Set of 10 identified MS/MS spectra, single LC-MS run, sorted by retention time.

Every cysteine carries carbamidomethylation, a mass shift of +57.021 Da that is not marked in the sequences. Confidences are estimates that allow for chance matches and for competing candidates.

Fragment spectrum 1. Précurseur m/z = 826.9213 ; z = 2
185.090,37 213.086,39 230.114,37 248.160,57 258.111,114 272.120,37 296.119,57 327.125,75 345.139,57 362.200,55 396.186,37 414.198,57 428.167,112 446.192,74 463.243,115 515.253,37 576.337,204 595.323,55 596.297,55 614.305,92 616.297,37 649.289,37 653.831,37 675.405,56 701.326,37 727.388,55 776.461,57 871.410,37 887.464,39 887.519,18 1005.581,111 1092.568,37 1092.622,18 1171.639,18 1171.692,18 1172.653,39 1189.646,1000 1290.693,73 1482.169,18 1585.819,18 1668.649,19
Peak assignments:
248.160 → y2 +TK
362.200 → y3 +N
463.243 → y4 +T
576.337 → y5 +I
675.405 → y6 +V
776.461 → y7 +T
1092.568 → y10 +STQ
1189.646 → y11 +P
595.323 → y11^2
1290.693 → y12 +T
1171.639 → y11-H2O
258.111 → b3-H2O
345.139 → b4-H2O
446.192 → b5-H2O
230.114 → int(TQ)
414.198 → int(PSTQ)
Match: STSSTPSTQTVITNTK
Reliability: 99%
Calculated mass: 1651.8265 Da | Explained intensity: 65% | Protein: Mucin-5AC isoform X1 (LOC109073807, A0A8C1L3K0)

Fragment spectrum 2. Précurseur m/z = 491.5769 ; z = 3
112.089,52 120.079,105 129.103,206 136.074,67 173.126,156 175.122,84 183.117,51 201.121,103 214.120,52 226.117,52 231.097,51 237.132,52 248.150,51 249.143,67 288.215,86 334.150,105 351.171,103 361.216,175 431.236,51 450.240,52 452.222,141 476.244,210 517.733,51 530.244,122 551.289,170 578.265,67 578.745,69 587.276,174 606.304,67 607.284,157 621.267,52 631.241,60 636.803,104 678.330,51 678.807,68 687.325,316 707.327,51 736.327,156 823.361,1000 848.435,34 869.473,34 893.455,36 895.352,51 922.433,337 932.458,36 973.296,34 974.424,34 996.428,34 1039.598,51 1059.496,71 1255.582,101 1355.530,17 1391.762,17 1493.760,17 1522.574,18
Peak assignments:
175.122 → y1 +R
361.216 → y3 +SV
476.244 → y4 +D
607.284 → y5 +M
736.327 → y6 +E
823.361 → y7 +S
922.433 → y8 +V
1059.496 → y9 +H
530.244 → y9^2
587.276 → y10^2 +N
636.803 → y11^2 +V
687.325 → y12^2 +T
201.121 → b2 +VT
551.289 → b5 +VNH
578.265 → y10-H2O^2
578.745 → y10-NH3^2
1255.582 → y11-NH3
678.330 → y12-H2O^2
678.807 → y12-NH3^2
848.435 → b8-H2O
173.126 → a2
214.120 → int(VN)
237.132 → int(HV)
452.222 → int(TVNH)
Match: VTVNHVSEMDSVR
Reliability: 99%
Calculated mass: 1471.7089 Da | Explained intensity: 69%

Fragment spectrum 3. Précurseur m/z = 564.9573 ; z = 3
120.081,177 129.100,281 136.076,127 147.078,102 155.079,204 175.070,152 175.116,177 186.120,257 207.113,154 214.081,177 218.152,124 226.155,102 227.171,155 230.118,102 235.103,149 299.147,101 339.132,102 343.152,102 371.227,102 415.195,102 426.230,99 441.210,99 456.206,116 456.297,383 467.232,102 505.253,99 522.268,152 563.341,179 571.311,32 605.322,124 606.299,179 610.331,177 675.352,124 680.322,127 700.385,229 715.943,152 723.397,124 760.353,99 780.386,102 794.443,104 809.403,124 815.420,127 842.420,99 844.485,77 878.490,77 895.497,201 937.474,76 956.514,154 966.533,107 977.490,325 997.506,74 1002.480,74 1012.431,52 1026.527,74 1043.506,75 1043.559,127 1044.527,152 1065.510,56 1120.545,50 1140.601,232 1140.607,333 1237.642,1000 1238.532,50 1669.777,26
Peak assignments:
175.116 → y1 +R
563.341 → y4 +QLF
700.385 → y5 +H
956.514 → y8 +ANA
1043.559 → y9 +S
522.268 → y9^2
1140.601 → y10 +P
1237.642 → y11 +P
456.206 → b5
1026.527 → y9-NH3
610.331 → y11-H2O^2
339.132 → b4-H2O
175.070 → a2
441.210 → int(PSANA)
120.081 → imm. F
Match: DSPGVPPSANAHQLFR
Reliability: 90%
Calculated mass: 1691.8380 Da | Explained intensity: 33%

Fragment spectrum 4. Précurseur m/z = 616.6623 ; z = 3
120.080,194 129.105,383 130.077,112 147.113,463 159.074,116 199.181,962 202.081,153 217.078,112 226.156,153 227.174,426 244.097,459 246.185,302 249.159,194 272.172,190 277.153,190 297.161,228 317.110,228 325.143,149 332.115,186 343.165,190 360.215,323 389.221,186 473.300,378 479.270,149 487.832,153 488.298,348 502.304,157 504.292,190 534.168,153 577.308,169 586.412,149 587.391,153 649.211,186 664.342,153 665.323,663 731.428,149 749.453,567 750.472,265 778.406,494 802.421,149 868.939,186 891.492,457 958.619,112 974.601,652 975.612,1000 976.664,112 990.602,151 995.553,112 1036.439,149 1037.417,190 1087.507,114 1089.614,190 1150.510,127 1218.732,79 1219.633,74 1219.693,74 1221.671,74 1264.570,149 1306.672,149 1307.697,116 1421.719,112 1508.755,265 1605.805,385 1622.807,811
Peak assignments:
147.113 → y1 +K
246.185 → y2 +V
473.300 → y4 +IN
749.453 → y6 +YI
974.601 → y8 +PK
1089.614 → y9 +D
227.174 → b2 +II
199.181 → a2
317.110 → int(NSD)
502.304 → int(PKYI)
Match: IINSDSEDPKYIINVK
Reliability: 90%
Calculated mass: 1846.9676 Da | Explained intensity: 26%

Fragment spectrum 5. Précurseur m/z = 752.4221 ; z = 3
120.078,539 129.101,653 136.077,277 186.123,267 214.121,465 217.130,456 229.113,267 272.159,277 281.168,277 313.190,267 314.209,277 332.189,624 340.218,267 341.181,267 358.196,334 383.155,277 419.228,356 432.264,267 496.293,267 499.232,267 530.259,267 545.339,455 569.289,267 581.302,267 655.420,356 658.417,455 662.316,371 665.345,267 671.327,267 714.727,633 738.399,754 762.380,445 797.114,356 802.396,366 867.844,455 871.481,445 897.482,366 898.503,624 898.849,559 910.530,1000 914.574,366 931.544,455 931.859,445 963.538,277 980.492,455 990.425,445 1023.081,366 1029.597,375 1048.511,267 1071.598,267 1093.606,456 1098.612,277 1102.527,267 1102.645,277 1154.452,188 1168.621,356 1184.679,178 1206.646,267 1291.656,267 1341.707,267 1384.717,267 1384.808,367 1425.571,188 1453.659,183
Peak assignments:
432.264 → y4
545.339 → y5 +I
658.417 → y6 +I
914.574 → y9 +GKA
1029.597 → y10 +D
1384.808 → y14
1023.081 → y20^2
1071.598 → y21^2 +P
871.481 → b8
1098.612 → b11 +GGL
1341.707 → b13 +QD
897.482 → y18-NH3^2
120.078 → imm. F
Match: IPFSGQIQGGLQDGKAIIISGR
Reliability: 90%
Calculated mass: 2254.2434 Da | Explained intensity: 21%

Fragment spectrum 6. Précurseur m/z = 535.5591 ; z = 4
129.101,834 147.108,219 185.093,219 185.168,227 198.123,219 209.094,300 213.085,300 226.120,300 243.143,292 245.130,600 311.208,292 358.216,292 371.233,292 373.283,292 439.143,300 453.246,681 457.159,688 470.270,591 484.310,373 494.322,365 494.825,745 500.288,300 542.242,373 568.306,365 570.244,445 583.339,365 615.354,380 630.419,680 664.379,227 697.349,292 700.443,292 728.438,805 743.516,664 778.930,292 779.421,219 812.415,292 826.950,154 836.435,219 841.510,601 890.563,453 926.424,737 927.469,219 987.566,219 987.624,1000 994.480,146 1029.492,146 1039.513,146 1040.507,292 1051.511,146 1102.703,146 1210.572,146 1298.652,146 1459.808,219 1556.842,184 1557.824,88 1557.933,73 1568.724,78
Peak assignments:
373.283 → y3 +LIK
630.419 → y5 +KE
743.516 → y6 +I
890.563 → y7 +F
987.624 → y8 +P
494.322 → y8^2
1459.808 → y12
1556.842 → y13 +P
778.930 → y13^2
1039.513 → b9
129.101 → y1-H2O
484.310 → y4-H2O
664.379 → y11-NH3^2
826.950 → y14-H2O^2
457.159 → int(PDED)
470.270 → int(NKLN)
570.244 → int(PDEDL)
615.354 → int(PFIKE)
728.438 → int(PFIKEL)
Match: INKLNPDEDLPFIKELIK
Reliability: 90%
Calculated mass: 2138.1987 Da | Explained intensity: 44%

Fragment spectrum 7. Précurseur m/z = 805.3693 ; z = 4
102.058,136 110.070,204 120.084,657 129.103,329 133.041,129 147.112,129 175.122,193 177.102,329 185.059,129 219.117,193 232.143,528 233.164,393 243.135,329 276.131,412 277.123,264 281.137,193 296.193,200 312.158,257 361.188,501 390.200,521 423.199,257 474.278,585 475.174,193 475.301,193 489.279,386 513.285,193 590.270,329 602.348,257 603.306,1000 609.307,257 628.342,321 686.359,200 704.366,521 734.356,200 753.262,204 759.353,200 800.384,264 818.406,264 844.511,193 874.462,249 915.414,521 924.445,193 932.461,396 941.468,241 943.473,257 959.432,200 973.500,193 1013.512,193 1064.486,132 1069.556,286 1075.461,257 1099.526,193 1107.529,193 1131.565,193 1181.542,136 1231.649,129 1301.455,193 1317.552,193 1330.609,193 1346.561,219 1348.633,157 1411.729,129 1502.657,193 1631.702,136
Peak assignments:
175.122 → y1 +R
232.143 → y2 +G
361.188 → y3 +E
474.278 → y4 +I
603.306 → y5 +E
704.366 → y6 +T
818.406 → y7 +N
932.461 → y8 +N
924.445 → y16^2
276.131 → b3 +GFA
423.199 → b4 +F
941.468 → b8
686.359 → y6-H2O
800.384 → y7-H2O
915.414 → y8-NH3
1075.461 → y9-NH3
1317.552 → y11-H2O
1502.657 → y13-NH3
1631.702 → y14-NH3
177.102 → a2
219.117 → int(FA)
243.135 → int(LE)
277.123 → int(EF)
120.084 → imm. F
Match: GFAFLEFESVEDAKEALENCNNTEIEGR
Reliability: 90%
Calculated mass: 3217.4510 Da | Explained intensity: 50%

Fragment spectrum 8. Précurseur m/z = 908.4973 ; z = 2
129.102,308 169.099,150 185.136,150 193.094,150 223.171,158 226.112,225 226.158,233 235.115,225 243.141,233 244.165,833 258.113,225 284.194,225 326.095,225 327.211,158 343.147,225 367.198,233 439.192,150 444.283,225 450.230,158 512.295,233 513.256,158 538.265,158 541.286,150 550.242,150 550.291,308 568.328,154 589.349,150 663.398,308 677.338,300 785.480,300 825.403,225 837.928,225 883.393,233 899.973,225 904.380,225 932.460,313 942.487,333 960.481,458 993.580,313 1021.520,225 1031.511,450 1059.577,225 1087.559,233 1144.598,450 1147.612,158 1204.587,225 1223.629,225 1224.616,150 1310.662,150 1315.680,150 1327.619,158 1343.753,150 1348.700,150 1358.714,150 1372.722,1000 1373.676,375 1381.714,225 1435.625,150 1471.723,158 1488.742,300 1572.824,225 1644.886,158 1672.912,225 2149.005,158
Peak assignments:
244.165 → y2 +PK
444.283 → y4 +VT
785.480 → y7 +LLD
993.580 → y9 +HA
960.481 → b8
1031.511 → b9 +A
1144.598 → b10 +L
1372.722 → b12 +LD
1572.824 → b14 +VT
129.102 → y1-H2O
450.230 → b4-NH3
942.487 → b8-H2O
899.973 → precursor-NH3^2
Match: [Gln->pyro-Glu]-QIIEQDLHALLDVTPK
Reliability: 90%
Calculated mass: 1814.9778 Da | Explained intensity: 34%

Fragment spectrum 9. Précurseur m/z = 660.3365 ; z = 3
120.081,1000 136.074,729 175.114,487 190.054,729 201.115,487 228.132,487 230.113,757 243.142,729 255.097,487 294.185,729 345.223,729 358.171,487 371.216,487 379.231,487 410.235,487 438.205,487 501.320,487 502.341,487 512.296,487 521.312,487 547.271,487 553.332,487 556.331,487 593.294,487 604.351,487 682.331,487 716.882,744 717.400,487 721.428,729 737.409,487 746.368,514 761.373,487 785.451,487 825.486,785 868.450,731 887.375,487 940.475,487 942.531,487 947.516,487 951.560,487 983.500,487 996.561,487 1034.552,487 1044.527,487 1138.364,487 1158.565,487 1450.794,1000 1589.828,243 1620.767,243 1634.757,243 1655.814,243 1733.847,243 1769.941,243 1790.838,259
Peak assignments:
294.185 → y2 +FK
521.312 → y4 +NL
721.428 → y6 +SL
996.561 → y8 +QF
1450.794 → y13
190.054 → b1 +[Acetyl]-M[Oxidation]
716.882 → y13-H2O^2
255.097 → b2-CH4SO
120.081 → imm. F
Match: [Acetyl]-M[Oxidation]EPLPAANTQFSLNLFK
Reliability: 90%
Calculated mass: 1977.9870 Da | Explained intensity: 23%

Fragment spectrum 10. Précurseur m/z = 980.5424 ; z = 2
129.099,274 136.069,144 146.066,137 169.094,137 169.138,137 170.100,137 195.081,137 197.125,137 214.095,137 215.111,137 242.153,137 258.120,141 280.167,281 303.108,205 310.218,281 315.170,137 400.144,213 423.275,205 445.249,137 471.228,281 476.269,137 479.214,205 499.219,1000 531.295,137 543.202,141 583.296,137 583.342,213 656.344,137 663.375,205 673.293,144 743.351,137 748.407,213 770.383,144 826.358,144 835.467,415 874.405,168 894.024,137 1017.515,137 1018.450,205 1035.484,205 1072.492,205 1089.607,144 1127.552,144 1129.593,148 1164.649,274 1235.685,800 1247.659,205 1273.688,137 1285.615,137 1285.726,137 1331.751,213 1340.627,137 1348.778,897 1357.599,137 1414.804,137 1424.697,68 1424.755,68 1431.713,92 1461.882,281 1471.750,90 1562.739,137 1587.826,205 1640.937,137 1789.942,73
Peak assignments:
1164.649 → y10
1235.685 → y11 +A
1348.778 → y12 +L
1461.882 → y13 +I
894.024 → y16^2 +EPV
499.219 → b4
1587.826 → b14
1331.751 → y12-NH3
1640.937 → y15-NH3
471.228 → a4
Match: [Acetyl]-MEPVILANSKFSIDLLK
Reliability: 90%
Calculated mass: 1959.0751 Da | Explained intensity: 33% | Protein: Serpin domain-containing protein (A0A8C1SV71)

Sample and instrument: Sample species: Cyprinus carpio. The study examines how common carp skin mucus proteins change after exposure to the ciliate parasite Ichthyophthirius multifiliis. Fish were exposed by cohabitation with naturally infected gourami, and their skin mucus was sampled at 1 and 9 days post-exposure, alongside non-exposed controls (3 fish per group). Sample conditions: material: skin mucus; treatment: Ichthyophthirius multifiliis exposure by cohabitation; time: 9 days post-exposure; group: exposed 9 days. Proteins were subjected to digestion with trypsin. Source instrument: TripleTOF 5600.